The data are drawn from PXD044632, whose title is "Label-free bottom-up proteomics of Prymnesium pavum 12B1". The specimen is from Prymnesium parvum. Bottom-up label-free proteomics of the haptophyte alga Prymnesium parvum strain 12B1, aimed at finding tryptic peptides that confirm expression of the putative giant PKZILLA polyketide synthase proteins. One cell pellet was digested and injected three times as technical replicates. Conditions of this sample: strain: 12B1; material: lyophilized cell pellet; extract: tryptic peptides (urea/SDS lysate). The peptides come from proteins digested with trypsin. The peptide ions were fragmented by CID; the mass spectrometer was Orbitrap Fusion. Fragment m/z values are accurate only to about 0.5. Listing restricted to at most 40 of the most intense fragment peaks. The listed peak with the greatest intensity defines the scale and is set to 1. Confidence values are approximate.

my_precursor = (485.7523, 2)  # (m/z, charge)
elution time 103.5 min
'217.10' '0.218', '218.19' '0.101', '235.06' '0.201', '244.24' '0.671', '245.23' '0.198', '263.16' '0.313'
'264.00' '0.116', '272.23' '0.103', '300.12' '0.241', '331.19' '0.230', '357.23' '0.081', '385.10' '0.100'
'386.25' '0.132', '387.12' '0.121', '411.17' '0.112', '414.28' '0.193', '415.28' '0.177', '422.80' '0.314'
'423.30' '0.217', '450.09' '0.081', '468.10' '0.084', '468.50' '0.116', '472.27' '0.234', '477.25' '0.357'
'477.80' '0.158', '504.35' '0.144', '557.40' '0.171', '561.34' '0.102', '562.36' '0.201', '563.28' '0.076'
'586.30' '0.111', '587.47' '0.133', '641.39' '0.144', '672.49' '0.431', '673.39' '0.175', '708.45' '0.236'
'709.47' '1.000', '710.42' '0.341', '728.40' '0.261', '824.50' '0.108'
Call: FDFFGIPK [firm, 99%]
Mods: none; Share of listed intensity explained: 41%; Bonds covered: 6 of 7; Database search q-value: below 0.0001; Observed mass: 969.490 Da; Order not shown by the fragments: F1-D2
Annotated peaks:
244.24	y2 +PK
357.23	y3 +I
414.28	y4 +G
561.34	y5 +F
708.45	y6 +F
263.16	b2 +FD
557.40	b4 +FF
824.50	b7 +GIP
709.47	b6-H2O
235.06	a2
586.30	a5
710.42	b6-H2O isotope